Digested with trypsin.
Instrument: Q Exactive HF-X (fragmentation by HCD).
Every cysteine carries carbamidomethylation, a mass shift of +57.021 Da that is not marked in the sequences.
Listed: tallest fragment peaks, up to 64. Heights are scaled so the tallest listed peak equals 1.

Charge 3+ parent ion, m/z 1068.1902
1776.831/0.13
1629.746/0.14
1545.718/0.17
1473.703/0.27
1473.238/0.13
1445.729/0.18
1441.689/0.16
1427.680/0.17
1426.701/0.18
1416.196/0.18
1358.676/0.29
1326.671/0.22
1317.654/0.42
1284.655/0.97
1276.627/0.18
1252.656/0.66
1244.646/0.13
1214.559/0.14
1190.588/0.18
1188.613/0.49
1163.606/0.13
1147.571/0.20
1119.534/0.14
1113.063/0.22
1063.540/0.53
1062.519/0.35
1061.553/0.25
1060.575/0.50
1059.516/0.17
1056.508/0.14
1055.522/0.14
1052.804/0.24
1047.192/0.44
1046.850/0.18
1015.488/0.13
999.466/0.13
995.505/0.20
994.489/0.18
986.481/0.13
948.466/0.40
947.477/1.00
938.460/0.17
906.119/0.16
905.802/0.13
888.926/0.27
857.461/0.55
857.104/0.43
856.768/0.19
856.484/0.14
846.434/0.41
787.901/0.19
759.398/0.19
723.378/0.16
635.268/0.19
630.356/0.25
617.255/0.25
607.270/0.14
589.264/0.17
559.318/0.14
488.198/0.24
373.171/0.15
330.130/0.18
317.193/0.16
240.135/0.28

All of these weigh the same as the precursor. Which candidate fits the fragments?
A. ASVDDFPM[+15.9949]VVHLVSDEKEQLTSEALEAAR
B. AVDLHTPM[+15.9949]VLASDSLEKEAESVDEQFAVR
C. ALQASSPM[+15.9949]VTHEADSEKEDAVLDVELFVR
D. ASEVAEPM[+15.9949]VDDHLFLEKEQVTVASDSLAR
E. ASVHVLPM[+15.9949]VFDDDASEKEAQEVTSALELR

Answer: A
Tally of matched b and y ions: 23 for A, 0 for B, 0 for C, 0 for D and 2 for E.

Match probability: 0.99
Peak labels:
240.135	b3-H2O
317.193	y3
330.130	internal-VDD
373.171	b4
488.198	b5
559.318	y5
607.270	a6
617.255	b6-H2O
630.356	y6
635.268	b6
723.378	y13 2+
759.398	y7
787.901	y14 2+
846.434	y8
888.926	y16 2+
938.460	y17 2+
947.477	y9
986.481	y18-NH3 2+
999.466	b18-NH3 2+
1046.850	p-CH4SO 3+
1047.192	p-CH4SO 3+ M+1
1060.575	y10
1062.519	p-NH3 3+
1063.540	y19 2+
1113.063	y20 2+
1119.534	b20-H2O 2+
1188.613	y11
1214.559	b11
1252.656	y23-CH4SO 2+
1284.655	y23 2+
1317.654	y12
1426.701	b13
1473.238	y26 2+
1776.831	y16